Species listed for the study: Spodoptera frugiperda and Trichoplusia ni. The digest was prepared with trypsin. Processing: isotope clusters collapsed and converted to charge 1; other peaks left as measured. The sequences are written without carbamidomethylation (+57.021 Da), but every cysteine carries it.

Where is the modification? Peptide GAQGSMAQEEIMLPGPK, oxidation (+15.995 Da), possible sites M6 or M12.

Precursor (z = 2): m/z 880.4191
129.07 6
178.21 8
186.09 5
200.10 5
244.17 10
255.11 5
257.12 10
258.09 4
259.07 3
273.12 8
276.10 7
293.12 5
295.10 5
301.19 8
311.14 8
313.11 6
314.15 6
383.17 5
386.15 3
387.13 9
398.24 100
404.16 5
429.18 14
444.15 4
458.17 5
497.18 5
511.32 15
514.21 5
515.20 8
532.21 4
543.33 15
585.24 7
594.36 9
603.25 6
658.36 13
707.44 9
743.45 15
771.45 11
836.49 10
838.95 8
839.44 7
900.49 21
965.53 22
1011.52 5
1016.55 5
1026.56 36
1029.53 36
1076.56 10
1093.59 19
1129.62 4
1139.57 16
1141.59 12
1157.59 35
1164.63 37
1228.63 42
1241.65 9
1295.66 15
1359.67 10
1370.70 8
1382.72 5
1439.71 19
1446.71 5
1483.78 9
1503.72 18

What is seen for y9 at 1029.53, y10 at 1157.59 and y11 at 1228.63 fits M12 and does not fit M6. Position of the modification: M12. Written out: GAQGSMAQEEIM[Oxidation]LPGPK.

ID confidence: almost certain
Fragment assignments:
y4: 398.24
y11: 1228.63
y11-64: 1164.63
y9: 1029.53
y10: 1157.59
y9-64: 965.53
y8: 900.49
y10-64: 1093.59
y14-64: 1439.71
y14: 1503.72
y10-18: 1139.57
y5: 511.32
y12-64: 1295.66
y6: 658.36
y7: 771.45
y12: 1359.67
y8-64: 836.49
y2: 244.17
b3: 257.12
y7-64: 707.44
y6-64: 594.36
y3: 301.19
b6-17: 515.20
internal-QGS: 273.12
b7-18: 585.24
internal-GSM: 276.10
b2: 129.07
b4: 314.15
b7: 603.25
internal-AQ: 200.10
internal-QG: 186.09
b6-18: 514.21
internal-QGS-18: 255.11
y9-18: 1011.52
y13: 1446.71
internal-QGSM: 404.16
b5-18: 383.17
internal-GSM-18: 258.09